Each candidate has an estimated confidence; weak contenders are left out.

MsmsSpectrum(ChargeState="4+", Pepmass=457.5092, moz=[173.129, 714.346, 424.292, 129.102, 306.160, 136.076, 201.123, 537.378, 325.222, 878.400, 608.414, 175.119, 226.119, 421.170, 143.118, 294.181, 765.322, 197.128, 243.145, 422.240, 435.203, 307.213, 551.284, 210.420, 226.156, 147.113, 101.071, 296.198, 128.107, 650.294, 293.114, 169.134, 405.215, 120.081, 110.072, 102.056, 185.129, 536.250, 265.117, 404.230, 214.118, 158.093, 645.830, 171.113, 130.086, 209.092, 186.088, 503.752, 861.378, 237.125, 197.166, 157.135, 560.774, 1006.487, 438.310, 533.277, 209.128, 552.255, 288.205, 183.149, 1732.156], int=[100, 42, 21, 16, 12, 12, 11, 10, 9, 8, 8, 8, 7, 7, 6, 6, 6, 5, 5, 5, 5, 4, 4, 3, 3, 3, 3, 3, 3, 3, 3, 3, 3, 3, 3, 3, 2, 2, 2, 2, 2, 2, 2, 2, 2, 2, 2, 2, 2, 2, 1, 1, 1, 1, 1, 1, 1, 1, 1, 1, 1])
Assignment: KPVVLAVNKLDNTEMR (0.99)
Calculated mass: 1826.0084 Da
Cleavages seen: 14 of 15
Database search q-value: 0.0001
Protein: GTPase Der (der, P50743)
Position in protein: 112-127
Protein's organism: Bacillus subtilis
Precursor neutral mass: 1826.008 Da
Stretches of unproven order: K1-P2
Peak annotations:
| m/z | ion |
|---|---|
| 175.12 | y1 |
| 306.16 | y2 |
| 435.20 | y3 |
| 536.25 | y4 |
| 650.29 | y5 |
| 765.32 | y6 |
| 878.40 | y7 |
| 503.75 | y8^2 |
| 560.77 | y9^2 |
| 645.83 | y11^2 |
| 226.16 | b2 |
| 325.22 | b3 |
| 424.29 | b4 |
| 537.38 | b5 |
| 608.41 | b6 |
| 158.09 | y1-NH3 |
| 861.38 | y7-NH3 |
| 552.26 | y9-NH3^2 |
| 209.13 | b2-NH3 |
| 307.21 | b3-H2O |
| 296.20 | b6-NH3^2 |
| 102.06 | Imm-E |

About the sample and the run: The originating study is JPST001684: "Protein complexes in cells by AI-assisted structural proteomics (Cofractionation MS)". Derived from Bacillus subtilis subsp. subtilis str. 168. Conditions of this sample: strain: 168. The protein sample was treated with trypsin for digestion. The experiment used Q Exactive as its mass spectrometer.